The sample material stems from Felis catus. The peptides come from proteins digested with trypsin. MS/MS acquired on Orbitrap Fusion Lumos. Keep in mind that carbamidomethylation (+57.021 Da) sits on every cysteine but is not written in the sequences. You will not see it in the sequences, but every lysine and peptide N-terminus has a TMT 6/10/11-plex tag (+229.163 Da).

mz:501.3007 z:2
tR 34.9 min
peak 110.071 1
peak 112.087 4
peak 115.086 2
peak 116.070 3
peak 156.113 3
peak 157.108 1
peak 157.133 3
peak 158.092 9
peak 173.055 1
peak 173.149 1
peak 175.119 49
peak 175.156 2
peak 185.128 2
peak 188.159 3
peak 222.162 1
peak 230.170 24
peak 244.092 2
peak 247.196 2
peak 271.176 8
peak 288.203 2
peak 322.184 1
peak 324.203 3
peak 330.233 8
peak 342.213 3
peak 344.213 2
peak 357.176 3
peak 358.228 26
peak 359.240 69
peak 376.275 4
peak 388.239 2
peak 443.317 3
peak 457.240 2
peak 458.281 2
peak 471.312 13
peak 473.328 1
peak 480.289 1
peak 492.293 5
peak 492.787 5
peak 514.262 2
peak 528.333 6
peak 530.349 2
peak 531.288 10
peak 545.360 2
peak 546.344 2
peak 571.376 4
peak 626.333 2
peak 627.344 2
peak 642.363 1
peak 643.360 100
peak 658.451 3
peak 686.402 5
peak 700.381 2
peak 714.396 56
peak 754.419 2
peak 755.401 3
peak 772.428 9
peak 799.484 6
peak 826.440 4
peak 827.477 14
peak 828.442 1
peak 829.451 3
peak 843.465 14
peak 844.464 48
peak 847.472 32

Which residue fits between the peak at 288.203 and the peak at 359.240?
The gap equals 71.037 and corresponds to alanine (A), which has a residue mass of 71.037.

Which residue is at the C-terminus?
Arginine (R)

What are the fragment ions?
112.09,imm. R-NH3
157.11,y_1-H2O
157.13,int. AL-CO
158.09,y_1-NH3
173.06,int. GD
175.12,y_1
185.13,int. AL
230.17,cleaved tag
244.09,int. GDA
271.18,y_2-NH3
288.20,y_2
330.23,a_1
342.21,y_3-NH3
357.18,int. IGDA
358.23,b_1
359.24,y_3
443.32,a_2
457.24,y_4-NH3
471.31,b_2
492.29,precursor-H2O^2
492.79,precursor-NH3^2
514.26,y_5-NH3
528.33,b_3
531.29,y_5
626.33,b_4-NH3
627.34,y_6-NH3
643.36,b_4
686.40,a_5
714.40,b_5
799.48,a_6
827.48,b_6

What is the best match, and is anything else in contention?
QIGDALR, 98%

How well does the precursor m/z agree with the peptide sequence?
The theoretical value, m/z 501.3007, yields a relative error of 0.0 ppm.

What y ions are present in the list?
y1, y2, y3 and y5.